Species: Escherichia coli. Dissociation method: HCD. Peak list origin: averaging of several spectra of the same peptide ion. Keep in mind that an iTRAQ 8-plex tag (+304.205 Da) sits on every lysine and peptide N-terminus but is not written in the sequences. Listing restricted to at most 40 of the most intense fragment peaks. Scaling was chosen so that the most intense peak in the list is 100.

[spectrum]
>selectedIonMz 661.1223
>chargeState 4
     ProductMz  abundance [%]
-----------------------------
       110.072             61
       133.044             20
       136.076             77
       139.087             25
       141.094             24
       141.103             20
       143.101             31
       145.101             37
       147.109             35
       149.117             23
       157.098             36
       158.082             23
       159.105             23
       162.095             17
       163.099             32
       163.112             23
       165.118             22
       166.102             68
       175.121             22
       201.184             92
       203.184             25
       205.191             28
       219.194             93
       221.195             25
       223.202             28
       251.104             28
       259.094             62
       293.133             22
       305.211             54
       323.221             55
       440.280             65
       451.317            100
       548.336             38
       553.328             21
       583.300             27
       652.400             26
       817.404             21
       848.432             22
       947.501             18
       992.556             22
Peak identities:
451.317	y1+ +K
992.556	y6+
583.300	b2+ +DY
817.404	b4+ +YA
136.076	Y immonium
305.211	tag ion
Ranking:
  DYYAIMGVKPTDDLK, probability 0.90
Calculated mass: 2640.4601 Da; Explained intensity: 20%; Cleavages seen: 4 of 14; From protein: Curved DNA-binding protein (cbpA, P36659); Residues whose order the peaks leave open: D1-Y2, Y3-A4, I5-K9, P10-L14